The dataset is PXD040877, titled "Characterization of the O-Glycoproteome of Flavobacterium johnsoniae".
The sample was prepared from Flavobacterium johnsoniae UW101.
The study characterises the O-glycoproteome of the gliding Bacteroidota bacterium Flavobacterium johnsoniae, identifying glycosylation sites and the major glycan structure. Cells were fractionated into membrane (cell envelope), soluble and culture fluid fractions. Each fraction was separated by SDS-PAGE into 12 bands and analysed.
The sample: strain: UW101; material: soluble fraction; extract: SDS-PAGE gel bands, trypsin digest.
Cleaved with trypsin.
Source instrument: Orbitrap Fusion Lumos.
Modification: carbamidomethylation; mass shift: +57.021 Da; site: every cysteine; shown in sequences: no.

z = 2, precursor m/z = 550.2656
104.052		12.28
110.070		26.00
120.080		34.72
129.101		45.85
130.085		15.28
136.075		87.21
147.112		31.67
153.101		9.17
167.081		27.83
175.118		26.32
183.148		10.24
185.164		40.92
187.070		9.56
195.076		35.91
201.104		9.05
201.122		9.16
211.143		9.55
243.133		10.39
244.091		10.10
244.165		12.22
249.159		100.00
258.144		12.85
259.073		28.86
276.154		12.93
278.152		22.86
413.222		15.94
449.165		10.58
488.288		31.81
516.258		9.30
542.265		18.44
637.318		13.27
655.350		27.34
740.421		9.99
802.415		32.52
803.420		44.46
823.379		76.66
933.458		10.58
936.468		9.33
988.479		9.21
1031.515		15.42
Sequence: YIGEFDVEK, 99%
Mods: none | Chemical formula: C51H74N10O17 | Calculated monoisotopic mass: 1098.5233 Da | Precursor error: -6.1 ppm | Share of listed intensity explained: 46% | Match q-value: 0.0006 | Order not shown by the fragments: G3-E4, F5-V7
Fragment ions: 147.112: y1; 276.154: y2; 637.318: y5; 823.379: y7; 936.468: y8; 129.101: y1-H2O; 130.085: y1-NH3; 258.144: y2-H2O; 249.159: a2; 449.165: GEFD internal; 120.080: imm F; 136.075: imm Y